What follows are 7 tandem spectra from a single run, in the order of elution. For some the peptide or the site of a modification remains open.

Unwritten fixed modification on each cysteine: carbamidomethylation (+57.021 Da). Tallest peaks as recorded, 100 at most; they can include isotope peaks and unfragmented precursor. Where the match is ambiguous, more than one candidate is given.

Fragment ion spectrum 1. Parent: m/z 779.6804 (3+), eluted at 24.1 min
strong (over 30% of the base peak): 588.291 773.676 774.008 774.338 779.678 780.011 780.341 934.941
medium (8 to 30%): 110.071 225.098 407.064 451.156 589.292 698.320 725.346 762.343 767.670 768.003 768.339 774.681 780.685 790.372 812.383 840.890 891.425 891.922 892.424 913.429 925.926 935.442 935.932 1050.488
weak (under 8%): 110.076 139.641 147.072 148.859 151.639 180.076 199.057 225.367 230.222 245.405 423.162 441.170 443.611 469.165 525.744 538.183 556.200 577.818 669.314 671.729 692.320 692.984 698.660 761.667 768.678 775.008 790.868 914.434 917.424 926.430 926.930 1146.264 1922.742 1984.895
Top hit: EDSHSTTGTAAASAHTSHPMQGR (probable, 90%)
Chemical formula: C92H145N33O37S; Monoisotopic mass: 2336.0200 Da
Fragment assignments: [(110.071, "H immonium"), (225.098, "int SH"), (441.170, "a4"), (451.156, "b4-18"), (469.165, "b4"), (525.744, "y9^2+"), (538.183, "b5-18"), (556.200, "b5"), (588.291, "y5"), (589.292, "y5 isotope"), (669.314, "y20^3+"), (698.320, "y21^3+"), (698.660, "y21^3+ isotope"), (725.346, "y6"), (773.676, "p-18^3+"), (774.008, "p-18^3+ isotope"), (774.338, "p-18^3+ 2nd isotope"), (779.678, "p^3+"), (780.011, "p^3+ isotope"), (780.341, "p^3+ 2nd isotope"), (790.372, "y16^2+"), (790.868, "y16^2+ isotope"), (812.383, "y7"), (840.890, "y17^2+"), (891.425, "y18^2+"), (891.922, "y18^2+ isotope"), (892.424, "y18^2+ 2nd isotope"), (913.429, "y8"), (914.434, "y8 isotope"), (925.926, "y19-18^2+"), (926.430, "y19-18^2+ isotope"), (926.930, "y19-18^2+ 2nd isotope"), (934.941, "y19^2+"), (935.442, "y19^2+ isotope"), (1050.488, "y9")]

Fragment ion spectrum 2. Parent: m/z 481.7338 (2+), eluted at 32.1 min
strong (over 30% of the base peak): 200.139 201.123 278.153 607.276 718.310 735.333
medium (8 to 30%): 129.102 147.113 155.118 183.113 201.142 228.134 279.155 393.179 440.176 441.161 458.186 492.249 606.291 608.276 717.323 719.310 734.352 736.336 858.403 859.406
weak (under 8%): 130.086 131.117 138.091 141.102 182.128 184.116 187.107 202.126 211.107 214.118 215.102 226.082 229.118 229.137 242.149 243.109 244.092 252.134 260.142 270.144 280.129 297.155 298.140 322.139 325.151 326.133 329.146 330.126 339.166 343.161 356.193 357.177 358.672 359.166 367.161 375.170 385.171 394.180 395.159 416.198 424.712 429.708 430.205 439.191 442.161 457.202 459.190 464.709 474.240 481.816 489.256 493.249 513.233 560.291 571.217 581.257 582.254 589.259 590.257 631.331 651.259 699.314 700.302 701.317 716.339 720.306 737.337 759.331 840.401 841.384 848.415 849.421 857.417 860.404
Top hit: NLQN[+0.9840]VDMK (probable, 85%) / NLQ[+0.9840]NVDMK (unlikely, 10%)
Localization is not certain.
Chemical formula: C39H67N11O15S; Monoisotopic mass: 961.4539 Da
Fragment assignments, taking the likeliest candidate: [(129.102, "y1-18"), (130.086, "y1-17"), (147.113, "y1"), (187.107, "int N[+0.9840]V-28"), (200.139, "a2"), (201.142, "a2 isotope"), (211.107, "b2-17"), (215.102, "int N[+0.9840]V"), (228.134, "b2"), (229.137, "b2 isotope"), (242.149, "int LQ"), (244.092, "int QN[+0.9840]"), (260.142, "y2-18"), (278.153, "y2"), (279.155, "y2 isotope"), (339.166, "b3-17"), (343.161, "int QN[+0.9840]V"), (356.193, "b3"), (357.177, "int LQN[+0.9840]"), (359.166, "y6-18^2+"), (375.170, "y3-18"), (393.179, "y3"), (394.180, "y3 isotope"), (416.198, "y7-17^2+"), (424.712, "y7^2+"), (458.186, "int QN[+0.9840]VD"), (459.190, "int QN[+0.9840]VD isotope"), (474.240, "y4-18"), (492.249, "y4"), (493.249, "y4 isotope"), (589.259, "y5-18"), (590.257, "y5-18 isotope"), (607.276, "y5"), (608.276, "y5 isotope"), (717.323, "y6-18"), (718.310, "y6-17"), (719.310, "y6-17 isotope"), (735.333, "y6"), (736.336, "y6 isotope"), (737.337, "y6 2nd isotope"), (848.415, "y7"), (849.421, "y7 isotope")]

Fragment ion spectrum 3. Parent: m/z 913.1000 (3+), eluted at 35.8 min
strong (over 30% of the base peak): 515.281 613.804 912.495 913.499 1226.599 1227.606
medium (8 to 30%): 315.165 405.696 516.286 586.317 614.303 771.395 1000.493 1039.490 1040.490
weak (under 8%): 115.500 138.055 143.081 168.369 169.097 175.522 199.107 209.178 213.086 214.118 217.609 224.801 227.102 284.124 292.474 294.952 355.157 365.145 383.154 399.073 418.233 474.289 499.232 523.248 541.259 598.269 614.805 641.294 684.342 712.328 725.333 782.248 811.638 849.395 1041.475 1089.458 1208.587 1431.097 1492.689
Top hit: AAATPEPAMAQPDSTAPEGATGQAPPSSK via the M+1 peak (probable, 90%)
Chemical formula: C114H182N32O44S; Monoisotopic mass: 2735.2708 Da
Fragment assignments: [(143.081, "b2"), (169.097, "int PA"), (199.107, "int TP"), (213.086, "int PD"), (214.118, "b3"), (227.102, "int PE"), (284.124, "int PEG"), (315.165, "b4"), (355.157, "int APEG"), (418.233, "y4"), (499.232, "int PAMAQ"), (515.281, "y5"), (516.286, "y5 isotope"), (523.248, "b6-18"), (541.259, "b6"), (586.317, "y6"), (613.804, "y13^2+"), (614.303, "y13^2+ isotope"), (614.805, "y13^2+ 2nd isotope"), (771.395, "y8"), (849.395, "y18^2+"), (1000.493, "y11"), (1039.490, "b11"), (1040.490, "b11 isotope"), (1041.475, "y22-17^2+"), (1208.587, "y13-18"), (1226.599, "y13"), (1227.606, "y13 isotope"), (1492.689, "b16-18")]

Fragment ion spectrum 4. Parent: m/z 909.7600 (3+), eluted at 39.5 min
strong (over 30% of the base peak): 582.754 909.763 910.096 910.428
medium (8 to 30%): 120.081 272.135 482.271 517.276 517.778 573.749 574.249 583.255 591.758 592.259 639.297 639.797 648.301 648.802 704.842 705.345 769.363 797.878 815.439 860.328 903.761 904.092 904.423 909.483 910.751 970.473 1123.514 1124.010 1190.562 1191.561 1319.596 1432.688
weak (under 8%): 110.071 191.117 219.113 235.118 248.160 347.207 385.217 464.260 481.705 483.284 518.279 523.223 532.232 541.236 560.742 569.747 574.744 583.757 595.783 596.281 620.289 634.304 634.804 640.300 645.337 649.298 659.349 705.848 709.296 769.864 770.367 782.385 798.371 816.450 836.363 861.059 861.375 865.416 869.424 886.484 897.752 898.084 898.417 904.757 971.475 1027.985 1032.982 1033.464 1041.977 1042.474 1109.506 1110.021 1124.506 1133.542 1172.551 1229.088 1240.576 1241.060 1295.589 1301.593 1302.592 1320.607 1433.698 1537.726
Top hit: RDPNHSEGSTTLLEGYTSHYPHTK (confident, 99%)
Chemical formula: C117H175N35O41; Monoisotopic mass: 2726.2685 Da
Fragment assignments: [(110.071, "H immonium"), (235.118, "int PH"), (248.160, "y2"), (272.135, "b2"), (385.217, "y3"), (464.260, "y4-18"), (481.705, "b9-18^2+"), (482.271, "y4"), (532.232, "b10-18^2+"), (541.236, "b10^2+"), (582.754, "b11-18^2+"), (583.255, "b11-18^2+ isotope"), (583.757, "b11-18^2+ 2nd isotope"), (591.758, "b11^2+"), (592.259, "b11^2+ isotope"), (595.783, "y10^2+"), (596.281, "y10^2+ isotope"), (620.289, "b5"), (639.297, "b12-18^2+"), (639.797, "b12-18^2+ isotope"), (640.300, "b12-18^2+ 2nd isotope"), (645.337, "y5"), (648.301, "b12^2+"), (648.802, "b12^2+ isotope"), (649.298, "b12^2+ 2nd isotope"), (704.842, "b13^2+"), (705.345, "b13^2+ isotope"), (705.848, "b13^2+ 2nd isotope"), (769.363, "b14^2+"), (769.864, "b14^2+ isotope"), (770.367, "b14^2+ 2nd isotope"), (782.385, "y6"), (797.878, "b15^2+"), (836.363, "b7"), (869.424, "y7"), (903.761, "p-18^3+"), (904.092, "p-17^3+"), (904.423, "p-17^3+ isotope"), (904.757, "p-17^3+ 2nd isotope"), (909.763, "p^3+"), (910.096, "p^3+ isotope"), (910.428, "p^3+ 2nd isotope"), (970.473, "y8"), (971.475, "y8 isotope"), (1032.982, "b19-18^2+"), (1033.464, "b19-17^2+"), (1041.977, "b19^2+"), (1042.474, "b19^2+ isotope"), (1123.514, "b20^2+"), (1124.010, "b20^2+ isotope"), (1124.506, "b20^2+ 2nd isotope"), (1133.542, "y9"), (1172.551, "y10-18"), (1190.562, "y10"), (1191.561, "y10 isotope"), (1240.576, "b22^2+"), (1295.589, "b12"), (1301.593, "y11-18"), (1302.592, "y11-17"), (1319.596, "y11"), (1320.607, "y11 isotope"), (1432.688, "y12"), (1433.698, "y12 isotope"), (1537.726, "b14")]

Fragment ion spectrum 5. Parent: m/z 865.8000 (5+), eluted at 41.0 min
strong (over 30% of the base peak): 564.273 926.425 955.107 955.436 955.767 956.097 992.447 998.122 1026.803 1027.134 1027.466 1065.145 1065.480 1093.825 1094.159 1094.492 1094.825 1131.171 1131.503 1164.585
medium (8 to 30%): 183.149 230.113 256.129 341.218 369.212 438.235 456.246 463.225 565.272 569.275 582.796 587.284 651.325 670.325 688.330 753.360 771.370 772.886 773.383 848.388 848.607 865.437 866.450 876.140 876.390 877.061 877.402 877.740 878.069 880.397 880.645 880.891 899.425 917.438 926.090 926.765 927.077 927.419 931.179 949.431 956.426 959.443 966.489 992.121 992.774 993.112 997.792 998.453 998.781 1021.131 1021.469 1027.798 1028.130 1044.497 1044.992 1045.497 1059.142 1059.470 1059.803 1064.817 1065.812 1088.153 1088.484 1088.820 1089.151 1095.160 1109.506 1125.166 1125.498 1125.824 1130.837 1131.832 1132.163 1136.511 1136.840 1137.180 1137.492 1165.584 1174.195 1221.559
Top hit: TGPLSMTTQQSNSQSFSTSHEGLEEDKDHPTTSTLTSSNR via the M+1 peak (probable, 85%) / something else (unlikely, 15%)
Chemical formula: C175H279N53O73S; Monoisotopic mass: 4322.9469 Da
Fragment assignments: [(230.113, "int TQ"), (256.129, "b3"), (341.218, "a4"), (369.212, "b4"), (438.235, "b5-18"), (456.246, "b5"), (463.225, "y4"), (564.273, "y5"), (565.272, "y5 isotope"), (569.275, "b6-18"), (582.796, "y11^2+"), (587.284, "b6"), (651.325, "y12^2+"), (670.325, "b7-18"), (688.330, "b7"), (771.370, "b8-18"), (772.886, "y14^2+"), (773.383, "y14^2+ isotope"), (877.061, "y24^3+"), (877.402, "y24^3+ isotope"), (877.740, "y24^3+ 2nd isotope"), (878.069, "y24^3+ 3rd isotope"), (899.425, "b9-18"), (917.438, "b9"), (926.090, "y25^3+"), (926.425, "y25^3+ isotope"), (926.765, "y25^3+ 2nd isotope"), (955.107, "y26^3+"), (955.436, "y26^3+ isotope"), (955.767, "y26^3+ 2nd isotope"), (956.097, "y26^3+ 3rd isotope"), (959.443, "y17^2+"), (966.489, "y9"), (997.792, "y27^3+"), (998.122, "y27^3+ isotope"), (998.453, "y27^3+ 2nd isotope"), (998.781, "y27^3+ 3rd isotope"), (1026.803, "y28^3+"), (1027.134, "y28^3+ isotope"), (1027.466, "y28^3+ 2nd isotope"), (1027.798, "y28^3+ 3rd isotope"), (1044.497, "y19^2+"), (1044.992, "y19^2+ isotope"), (1045.497, "y19^2+ 2nd isotope"), (1064.817, "y29^3+"), (1065.145, "y29^3+ isotope"), (1065.480, "y29^3+ 2nd isotope"), (1065.812, "y29^3+ 3rd isotope"), (1093.825, "y30^3+"), (1094.159, "y30^3+ isotope"), (1094.492, "y30^3+ 2nd isotope"), (1094.825, "y30^3+ 3rd isotope"), (1136.511, "y31^3+"), (1136.840, "y31^3+ isotope"), (1137.180, "y31^3+ 2nd isotope"), (1164.585, "y11"), (1165.584, "y11 isotope")]

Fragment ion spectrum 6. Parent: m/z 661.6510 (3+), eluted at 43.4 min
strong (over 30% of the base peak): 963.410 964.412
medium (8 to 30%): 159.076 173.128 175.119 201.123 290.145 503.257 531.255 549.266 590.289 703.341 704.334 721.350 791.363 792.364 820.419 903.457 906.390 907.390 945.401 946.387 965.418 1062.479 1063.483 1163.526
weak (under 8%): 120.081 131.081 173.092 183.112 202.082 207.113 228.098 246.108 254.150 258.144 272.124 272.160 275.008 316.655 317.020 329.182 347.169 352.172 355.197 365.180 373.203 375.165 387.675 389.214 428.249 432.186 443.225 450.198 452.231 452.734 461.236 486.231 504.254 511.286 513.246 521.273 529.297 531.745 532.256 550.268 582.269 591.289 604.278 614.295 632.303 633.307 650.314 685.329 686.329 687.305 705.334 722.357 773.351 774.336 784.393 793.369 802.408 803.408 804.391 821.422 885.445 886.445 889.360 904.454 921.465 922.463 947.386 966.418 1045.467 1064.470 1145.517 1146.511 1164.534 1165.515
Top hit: TGSFGVTAVTVGDSNSNVN[+0.9840]R (confident, 99%)
Chemical formula: C81H131N25O33; Monoisotopic mass: 1981.9341 Da
Fragment assignments: [(120.081, "F immonium"), (131.081, "a2"), (159.076, "b2"), (173.092, "int TA"), (173.128, "int VT-28"), (175.119, "y1"), (183.112, "int VT-18"), (201.123, "int VT"), (202.082, "int SN"), (228.098, "b3-18"), (246.108, "b3"), (254.150, "int VTA-18"), (258.144, "int GVT"), (272.124, "int VGD"), (272.160, "int VTA"), (290.145, "y2"), (329.182, "int GVTA"), (375.165, "b4-18"), (387.675, "y7-17^2+"), (389.214, "y3"), (432.186, "b5-18"), (450.198, "b5"), (486.231, "y4-17"), (503.257, "y4"), (521.273, "a6"), (531.255, "b6-18"), (531.745, "y10^2+"), (532.256, "b6-18 isotope"), (549.266, "b6"), (550.268, "b6 isotope"), (582.269, "y11^2+"), (590.289, "y5"), (591.289, "y5 isotope"), (632.303, "b7-18"), (633.307, "b7-18 isotope"), (650.314, "b7"), (687.305, "y6-17"), (703.341, "b8-18"), (704.334, "y6"), (705.334, "y6 isotope"), (721.350, "b8"), (722.357, "b8 isotope"), (773.351, "y7-18"), (774.336, "y7-17"), (791.363, "y7"), (792.364, "y7 isotope"), (793.369, "y7 2nd isotope"), (802.408, "b9-18"), (803.408, "b9-18 isotope"), (820.419, "b9"), (821.422, "b9 isotope"), (889.360, "y8-17"), (903.457, "b10-18"), (904.454, "b10-18 isotope"), (906.390, "y8"), (907.390, "y8 isotope"), (921.465, "b10"), (922.463, "b10 isotope"), (945.401, "y9-18"), (946.387, "y9-17"), (947.386, "y9-17 isotope"), (963.410, "y9"), (964.412, "y9 isotope"), (965.418, "y9 2nd isotope"), (966.418, "y9 3rd isotope"), (1062.479, "y10"), (1063.483, "y10 isotope"), (1145.517, "y11-18"), (1146.511, "y11-17"), (1163.526, "y11"), (1164.534, "y11 isotope")]

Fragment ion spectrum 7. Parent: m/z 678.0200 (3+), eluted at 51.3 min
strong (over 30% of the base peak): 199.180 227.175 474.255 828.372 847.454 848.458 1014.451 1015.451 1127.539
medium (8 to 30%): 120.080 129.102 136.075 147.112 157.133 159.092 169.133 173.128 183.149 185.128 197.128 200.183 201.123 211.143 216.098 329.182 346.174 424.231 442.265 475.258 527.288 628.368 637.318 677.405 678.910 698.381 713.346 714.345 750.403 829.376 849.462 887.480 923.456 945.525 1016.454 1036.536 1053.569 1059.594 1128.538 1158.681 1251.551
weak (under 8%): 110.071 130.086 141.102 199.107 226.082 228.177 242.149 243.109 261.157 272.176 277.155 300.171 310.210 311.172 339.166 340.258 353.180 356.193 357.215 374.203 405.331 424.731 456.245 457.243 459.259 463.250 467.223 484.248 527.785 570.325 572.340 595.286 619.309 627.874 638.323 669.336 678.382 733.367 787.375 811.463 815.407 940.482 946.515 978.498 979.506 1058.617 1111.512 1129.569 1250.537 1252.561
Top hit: ISQIQQLNQMPLYPTEK via the M+1 peak (likely, 75%) / ISQIQQLN[+0.9840]QMPLYPTEK (unlikely, 10%) / ISQIQQLNQ[+0.9840]MPLYPTEK (unlikely, 5%)
Fragment assignments, taking the likeliest candidate: [(129.102, "y1-18"), (130.086, "y1-17"), (136.075, "Y immonium"), (147.112, "y1"), (173.128, "a2"), (201.123, "b2"), (311.172, "b3-18"), (329.182, "b3"), (356.193, "int QLN"), (424.231, "y7^2+"), (424.731, "y7^2+ isotope"), (442.265, "b4"), (456.245, "y4-18"), (457.243, "int SQIQ"), (474.255, "y4"), (475.258, "int LYPT"), (484.248, "int QQLN"), (570.325, "b5"), (619.309, "y5-18"), (637.318, "y5"), (638.323, "y5 isotope"), (698.381, "b6"), (750.403, "y6"), (811.463, "b7"), (847.454, "y7"), (848.458, "y7 isotope"), (849.462, "y7 2nd isotope"), (978.498, "y8"), (979.506, "y8 isotope"), (1036.536, "b9-17"), (1053.569, "b9")]

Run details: Organism of origin: Homo sapiens. Protein digestion was performed with trypsin. Fragmentation type: HCD.